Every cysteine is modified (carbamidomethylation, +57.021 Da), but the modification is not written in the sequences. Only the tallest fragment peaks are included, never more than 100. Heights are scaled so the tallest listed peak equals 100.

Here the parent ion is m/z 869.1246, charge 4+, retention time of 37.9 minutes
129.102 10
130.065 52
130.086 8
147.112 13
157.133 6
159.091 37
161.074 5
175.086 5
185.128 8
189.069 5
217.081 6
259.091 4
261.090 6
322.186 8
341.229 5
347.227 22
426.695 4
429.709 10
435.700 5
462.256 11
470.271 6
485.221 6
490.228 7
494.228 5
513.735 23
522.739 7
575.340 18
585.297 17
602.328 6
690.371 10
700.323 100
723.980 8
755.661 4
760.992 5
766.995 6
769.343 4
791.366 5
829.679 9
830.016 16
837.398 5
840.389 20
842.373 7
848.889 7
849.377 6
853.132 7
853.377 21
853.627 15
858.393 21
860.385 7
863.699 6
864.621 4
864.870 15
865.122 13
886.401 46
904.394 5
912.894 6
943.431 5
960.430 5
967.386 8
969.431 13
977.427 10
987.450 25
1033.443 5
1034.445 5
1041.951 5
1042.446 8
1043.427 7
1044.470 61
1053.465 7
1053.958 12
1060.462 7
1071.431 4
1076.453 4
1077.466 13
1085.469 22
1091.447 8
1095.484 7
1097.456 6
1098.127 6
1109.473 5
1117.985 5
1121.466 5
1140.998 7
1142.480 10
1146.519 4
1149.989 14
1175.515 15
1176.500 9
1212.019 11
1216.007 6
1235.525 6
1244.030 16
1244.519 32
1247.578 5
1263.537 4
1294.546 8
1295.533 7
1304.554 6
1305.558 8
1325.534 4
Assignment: RLAEDDWTGMESEEENKKDDEEM(+15.99)DIDTVK
Estimated confidence: 0.99
Calculated monoisotopic mass: 3472.4770 Da
Precursor error: -2.2 ppm
Explained intensity: 63%
Bond coverage: 20 of 28
Matched peaks: [(700.32, "b6"), (1044.47, "b9"), (886.40, "b7"), (159.09, "immonium W"), (987.45, "b8"), (513.74, "b9-H2O(2+)"), (1085.47, "y18(2+)"), (347.23, "y3"), (575.34, "y5"), (585.30, "b5"), (830.02, "y21(3+) isotope"), (864.87, "precursor-NH3(4+)"), (1175.52, "b10"), (1149.99, "y19(2+)"), (147.11, "y1"), (969.43, "b8-H2O"), (1077.47, "y9-H2O"), (865.12, "precursor-NH3(4+) isotope"), (1053.96, "y18-CH4SO(2+) isotope"), (462.26, "y4"), (129.10, "y1-H2O"), (977.43, "y16(2+)"), (690.37, "y6"), (829.68, "y21(3+)"), (723.98, "y18(3+)"), (130.09, "y1-NH3"), (1294.55, "y22(2+)"), (1305.56, "b11 isotope"), (1042.45, "y17(2+) isotope"), (185.13, "LA internal"), (1053.47, "y18-CH4SO(2+)"), (1095.48, "y9"), (522.74, "b9(2+)"), (470.27, "b4"), (767.00, "y19(3+)"), (157.13, "LA-CO internal"), (261.09, "ME internal"), (217.08, "ES internal"), (1304.55, "b11"), (1117.99, "y19-CH4SO(2+)"), (1041.95, "y17(2+)"), (494.23, "b8(2+)"), (341.23, "b3"), (161.07, "GM-CO internal"), (189.07, "GM internal"), (904.39, "y15-NH3(2+)"), (837.40, "y7"), (1033.44, "y17-NH3(2+)"), (791.37, "y13(2+)"), (1325.53, "y11"), (864.62, "precursor-H2O(4+)"), (259.09, "EE internal"), (1076.45, "y18-H2O(2+)"), (1146.52, "y10-CH4SO")]

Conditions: Source organism: Homo sapiens. The sample was digested using trypsin. Tandem mass spectra were obtained by HCD.